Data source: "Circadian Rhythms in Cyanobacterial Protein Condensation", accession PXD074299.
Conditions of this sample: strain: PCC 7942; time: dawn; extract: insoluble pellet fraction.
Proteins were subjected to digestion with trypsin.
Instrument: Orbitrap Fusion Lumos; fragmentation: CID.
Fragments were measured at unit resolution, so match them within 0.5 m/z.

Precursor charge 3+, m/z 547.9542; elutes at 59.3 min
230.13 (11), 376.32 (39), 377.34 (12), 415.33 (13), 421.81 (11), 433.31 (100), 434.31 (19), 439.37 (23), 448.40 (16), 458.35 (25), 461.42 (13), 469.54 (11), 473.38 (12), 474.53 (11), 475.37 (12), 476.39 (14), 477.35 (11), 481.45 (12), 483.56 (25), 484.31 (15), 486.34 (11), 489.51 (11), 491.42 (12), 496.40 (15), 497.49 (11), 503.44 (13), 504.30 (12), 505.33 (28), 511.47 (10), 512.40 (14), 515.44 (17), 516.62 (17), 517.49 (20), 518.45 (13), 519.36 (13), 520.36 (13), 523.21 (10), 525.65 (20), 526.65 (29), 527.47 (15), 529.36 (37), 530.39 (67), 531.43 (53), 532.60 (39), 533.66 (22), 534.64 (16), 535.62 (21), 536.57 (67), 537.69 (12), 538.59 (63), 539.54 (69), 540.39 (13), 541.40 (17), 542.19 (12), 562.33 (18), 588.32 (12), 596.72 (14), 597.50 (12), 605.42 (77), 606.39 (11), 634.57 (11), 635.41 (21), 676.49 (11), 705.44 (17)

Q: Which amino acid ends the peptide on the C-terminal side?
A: K = lysine.

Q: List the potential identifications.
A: [TMT6plex]-DATFSSGANEGK[TMT6plex] - confident

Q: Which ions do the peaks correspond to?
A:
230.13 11 ?
376.32 39 y1
377.34 12 y1+i
415.33 13 ?
421.81 11 ?
433.31 100 y2
434.31 19 y2+i
439.37 23 ?
448.40 16 b7^2
458.35 25 ?
461.42 13 ?
469.54 11 ?
473.38 12 ?
474.53 11 ?
475.37 12 ?
476.39 14 ?
477.35 11 ?
481.45 12 ?
483.56 25 ?
484.31 15 ?
486.34 11 ?
489.51 11 ?
491.42 12 ?
496.40 15 ?
497.49 11 ?
503.44 13 ?
504.30 12 ?
505.33 28 ?
511.47 10 ?
512.40 14 ?
515.44 17 ?
516.62 17 ?
517.49 20 ?
518.45 13 ?
519.36 13 ?
520.36 13 ?
523.21 10 ?
525.65 20 ?
526.65 29 ?
527.47 15 ?
529.36 37 ?
530.39 67 ?
531.43 53 ?
532.60 39 ?
533.66 22 ?
534.64 16 ?
535.62 21 ?
536.57 67 ?
537.69 12 ?
538.59 63 ?
539.54 69 ?
540.39 13 ?
541.40 17 ?
542.19 12 ?
562.33 18 y3
588.32 12 ?
596.72 14 ?
597.50 12 ?
605.42 77 b10^2
606.39 11 ?
634.57 11 ?
635.41 21 ?
676.49 11 y4
705.44 17 ?

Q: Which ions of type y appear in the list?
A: y1, y2, y3 and y4.

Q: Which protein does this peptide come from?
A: Probable porin major outer membrane protein (Synpcc7942_1607, Q9KHA8), residues 271 to 282; the same sequence is also encoded elsewhere (other genes: 1).